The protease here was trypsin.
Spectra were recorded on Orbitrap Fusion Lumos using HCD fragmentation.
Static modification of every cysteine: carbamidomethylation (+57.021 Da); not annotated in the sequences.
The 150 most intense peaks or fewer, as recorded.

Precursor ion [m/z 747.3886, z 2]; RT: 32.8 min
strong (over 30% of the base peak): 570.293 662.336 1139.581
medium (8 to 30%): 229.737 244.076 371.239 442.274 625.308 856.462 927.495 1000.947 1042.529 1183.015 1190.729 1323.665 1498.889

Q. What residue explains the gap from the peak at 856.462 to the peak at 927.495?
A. They sit 71.033 apart, and that matches alanine (A) (residue mass 71.037).

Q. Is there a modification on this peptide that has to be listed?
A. The answer is no.

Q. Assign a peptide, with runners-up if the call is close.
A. GLPSPDAQNATAPVR
How sure: very high, 99%
Other possibilities: none

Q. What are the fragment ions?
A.
371.239	y(3)
442.274	y(4)
856.462	y(8)
927.495	y(9)
1042.529	y(10)
1139.581	y(11)
570.293	y(11)++
1323.665	y(13)
662.336	y(13)++

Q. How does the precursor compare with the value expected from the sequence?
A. The computed m/z is 747.3890; the error is therefore -0.5 ppm.

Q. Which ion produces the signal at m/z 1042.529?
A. The peak at m/z 1042.529 is the ion y(10), which here means the last 10 residues (DAQNATAPVR), charge 1+.

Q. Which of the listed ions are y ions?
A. y3, y4, y8, y9, y10, y11 and y13.

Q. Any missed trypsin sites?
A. No.